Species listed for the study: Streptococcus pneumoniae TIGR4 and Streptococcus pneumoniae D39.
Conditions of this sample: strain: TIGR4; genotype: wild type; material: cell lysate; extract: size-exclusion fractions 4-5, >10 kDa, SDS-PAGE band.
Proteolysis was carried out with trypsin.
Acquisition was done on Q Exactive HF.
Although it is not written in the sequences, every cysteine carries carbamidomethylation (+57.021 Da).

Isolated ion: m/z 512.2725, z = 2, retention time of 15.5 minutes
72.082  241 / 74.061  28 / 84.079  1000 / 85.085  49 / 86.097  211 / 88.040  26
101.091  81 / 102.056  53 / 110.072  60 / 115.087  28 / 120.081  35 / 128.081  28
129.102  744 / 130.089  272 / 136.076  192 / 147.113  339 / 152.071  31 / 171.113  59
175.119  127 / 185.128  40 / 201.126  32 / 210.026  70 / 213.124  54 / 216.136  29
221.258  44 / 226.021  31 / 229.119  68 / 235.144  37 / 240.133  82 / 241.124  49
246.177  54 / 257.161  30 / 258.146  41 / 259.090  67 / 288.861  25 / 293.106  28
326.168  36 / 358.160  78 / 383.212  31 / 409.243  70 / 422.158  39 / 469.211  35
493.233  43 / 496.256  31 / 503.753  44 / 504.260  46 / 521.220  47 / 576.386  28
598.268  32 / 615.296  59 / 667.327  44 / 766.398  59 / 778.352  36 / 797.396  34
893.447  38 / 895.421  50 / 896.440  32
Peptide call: KEVEEYVK
Reliability: 99%
PTMs: none | Elemental formula: C46H74N10O16 | Calculated mass: 1022.5284 Da | Precursor mass error: +2.0 ppm | Protein: Choline binding protein A (cbpA, A0A0H2US50) | Residues: 76-83 | Residues whose order the peaks leave open: K1-E2
Peak identities: 84.079 -> Imm-K-NH3, 129.102 -> y1-H2O, 147.113 -> y1, 72.082 -> Imm-V, 136.076 -> Imm-Y, 240.133 -> b2-H2O, 358.160 -> int EVE, 409.243 -> y3, 615.296 -> b5, 766.398 -> y6, 246.177 -> y2, 102.056 -> Imm-E, 521.220 -> int VEEY, 504.260 -> prec-NH3(2+) iso1, 667.327 -> y5, 503.753 -> prec-NH3(2+), 258.146 -> b2, 422.158 -> int EEY, 778.352 -> b6, 598.268 -> b5-NH3